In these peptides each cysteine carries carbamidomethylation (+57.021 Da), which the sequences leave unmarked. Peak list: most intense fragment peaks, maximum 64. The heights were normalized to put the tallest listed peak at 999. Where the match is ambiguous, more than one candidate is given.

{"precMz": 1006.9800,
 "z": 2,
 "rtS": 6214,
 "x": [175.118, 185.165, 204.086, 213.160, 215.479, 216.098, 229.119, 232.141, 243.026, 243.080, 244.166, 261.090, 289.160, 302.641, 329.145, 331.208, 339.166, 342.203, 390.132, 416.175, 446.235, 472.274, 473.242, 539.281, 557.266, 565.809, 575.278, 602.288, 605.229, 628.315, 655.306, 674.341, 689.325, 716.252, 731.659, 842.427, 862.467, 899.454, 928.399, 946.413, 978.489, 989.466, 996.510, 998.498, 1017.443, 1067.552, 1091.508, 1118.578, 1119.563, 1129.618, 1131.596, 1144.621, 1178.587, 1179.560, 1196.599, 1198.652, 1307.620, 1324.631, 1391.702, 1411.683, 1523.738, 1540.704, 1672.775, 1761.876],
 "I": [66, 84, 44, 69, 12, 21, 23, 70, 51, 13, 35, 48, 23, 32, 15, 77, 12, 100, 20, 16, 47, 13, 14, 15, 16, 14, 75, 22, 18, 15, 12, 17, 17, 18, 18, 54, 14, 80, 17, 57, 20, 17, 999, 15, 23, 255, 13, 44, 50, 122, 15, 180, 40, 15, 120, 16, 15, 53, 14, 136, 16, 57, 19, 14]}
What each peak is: {"y10": 996.510, "y11": 1067.552, "y14": 1411.683, "y12": 1196.599, "b3": 342.203, "a2": 185.165, "y9": 899.454, "y3": 331.208, "y5": 575.278, "y2": 232.141, "b2": 213.160, "y1": 175.118, "b8": 946.413, "y15": 1540.704, "y8": 842.427, "y13": 1324.631, "internal EM": 261.090, "y4": 446.235, "y12-H2O": 1178.587, "internal VE": 229.119, "b9": 1017.443, "b5": 602.288, "internal SQ": 216.098, "internal EME": 390.132, "y10-H2O": 978.489, "b6": 689.325, "b8-H2O": 928.399, "y6": 674.341, "a9": 989.466, "internal SQEA": 416.175, "y5-H2O": 557.266, "y12-NH3": 1179.560, "y13-NH3": 1307.620, "internal QEA": 329.145, "b4": 473.242, "internal EM-H2O": 243.080}
Call: LVEMESQEAPGPAVEDVGR (0.99)
Chemical formula: C84H137N23O32S
Monoisotopic mass: 2011.9521 Da
Explained intensity: 76%
Cleavages seen: 16 of 18
From protein: Sperm-associated antigen 5 (SPAG5, Q96R06)
Protein positions: 312-330
Observed mass: 2011.945 Da
Order not shown by the fragments: L1-V2, P12-A13

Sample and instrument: The biological material was derived from Homo sapiens. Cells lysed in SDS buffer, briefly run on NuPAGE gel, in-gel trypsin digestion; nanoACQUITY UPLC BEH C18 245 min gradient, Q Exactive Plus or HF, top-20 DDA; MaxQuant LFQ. Recorded for this sample: strain: OVISE; material: cultured cells; genotype: ARID1A mutant with tet-inducible wild-type ARID1A; treatment: vehicle (DMSO); time: 96 h; medium: RPMI 1640 with 10% fetal calf serum. Ion dissociation was performed by HCD.